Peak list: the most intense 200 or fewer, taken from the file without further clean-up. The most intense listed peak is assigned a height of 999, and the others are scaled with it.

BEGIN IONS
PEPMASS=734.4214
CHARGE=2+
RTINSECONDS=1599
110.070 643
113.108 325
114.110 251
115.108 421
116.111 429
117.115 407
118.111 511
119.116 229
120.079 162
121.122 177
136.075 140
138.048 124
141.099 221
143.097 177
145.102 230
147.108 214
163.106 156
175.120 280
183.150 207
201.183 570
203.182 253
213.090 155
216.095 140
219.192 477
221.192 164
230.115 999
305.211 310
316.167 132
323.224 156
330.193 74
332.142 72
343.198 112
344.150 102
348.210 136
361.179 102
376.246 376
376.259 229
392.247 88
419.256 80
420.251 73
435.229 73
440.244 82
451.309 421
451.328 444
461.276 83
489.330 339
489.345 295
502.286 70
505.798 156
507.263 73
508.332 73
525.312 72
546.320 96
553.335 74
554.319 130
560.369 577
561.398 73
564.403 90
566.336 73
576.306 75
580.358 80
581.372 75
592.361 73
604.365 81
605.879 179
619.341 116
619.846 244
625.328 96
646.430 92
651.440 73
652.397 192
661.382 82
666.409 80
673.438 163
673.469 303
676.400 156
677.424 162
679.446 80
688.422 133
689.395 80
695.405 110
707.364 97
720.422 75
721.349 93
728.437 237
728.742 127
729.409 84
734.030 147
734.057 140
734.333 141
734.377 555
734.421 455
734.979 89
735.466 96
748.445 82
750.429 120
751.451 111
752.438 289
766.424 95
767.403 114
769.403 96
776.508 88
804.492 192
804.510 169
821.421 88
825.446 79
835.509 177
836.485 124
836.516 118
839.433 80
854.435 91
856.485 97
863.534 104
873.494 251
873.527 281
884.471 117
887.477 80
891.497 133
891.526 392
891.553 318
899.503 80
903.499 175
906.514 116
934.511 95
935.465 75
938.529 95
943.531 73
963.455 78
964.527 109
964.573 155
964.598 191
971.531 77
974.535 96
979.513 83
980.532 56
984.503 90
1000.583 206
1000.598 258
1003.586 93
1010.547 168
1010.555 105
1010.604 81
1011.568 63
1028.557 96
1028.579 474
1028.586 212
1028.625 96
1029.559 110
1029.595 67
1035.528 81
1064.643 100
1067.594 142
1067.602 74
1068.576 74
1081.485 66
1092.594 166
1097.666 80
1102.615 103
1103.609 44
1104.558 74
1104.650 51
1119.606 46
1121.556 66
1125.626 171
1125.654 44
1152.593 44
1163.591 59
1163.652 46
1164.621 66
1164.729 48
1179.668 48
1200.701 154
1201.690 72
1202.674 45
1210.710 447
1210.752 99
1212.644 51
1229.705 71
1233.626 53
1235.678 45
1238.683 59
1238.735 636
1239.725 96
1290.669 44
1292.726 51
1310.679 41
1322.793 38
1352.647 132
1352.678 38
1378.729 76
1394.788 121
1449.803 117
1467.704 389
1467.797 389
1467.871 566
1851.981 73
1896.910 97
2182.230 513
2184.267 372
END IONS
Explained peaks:
230.115,y2 +PN
343.198,y3 +I
440.244,y4 +P
979.513,y9
1092.594,y10 +I
376.246,b1 +(itraq8)-A
489.330,b2 +I
560.369,b3 +A
804.492,b5 +IM
891.526,b6 +S
1028.586,b7 +H
1125.626,b8 +P
1238.735,b9 +I
213.090,y2-NH3
873.527,b6-H2O
1010.555,b7-H2O
505.798,b7-H2O++
554.319,b8-H2O++
863.534,a6
1000.583,a7
734.421,precursor++
316.167,AIM internal
110.070,immonium H
305.211,tag ion
113.108,tag reporter
114.110,tag reporter
115.108,tag reporter
116.111,tag reporter
117.115,tag reporter
118.111,tag reporter
119.116,tag reporter
121.122,tag reporter
1029.595,b7 13C
Plausible peptides: {"(itraq8)-AIAIMSHPIPN": 0.99}
Mods: an iTRAQ 8-plex tag on the N-terminus
Calculated monoisotopic mass: 1466.8222 Da
Precursor mass error: +4.1 ppm
Matched intensity: 30%
Bond coverage: 8 of 10
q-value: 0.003
Neutral mass: 1466.828 Da
Termini: one end was not made by the enzyme
Order not fixed by the main ion series: I4-M5, P10-N11

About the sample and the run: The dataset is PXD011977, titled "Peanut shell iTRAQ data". The analysed material came from Arachis hypogaea. Experimental condition: run type: fraction series; material: shell; extract: high-pH reversed-phase peptide fraction; itraq channels: mixed treatment conditions. Digested with trypsin. Spectra were acquired on TripleTOF 5600.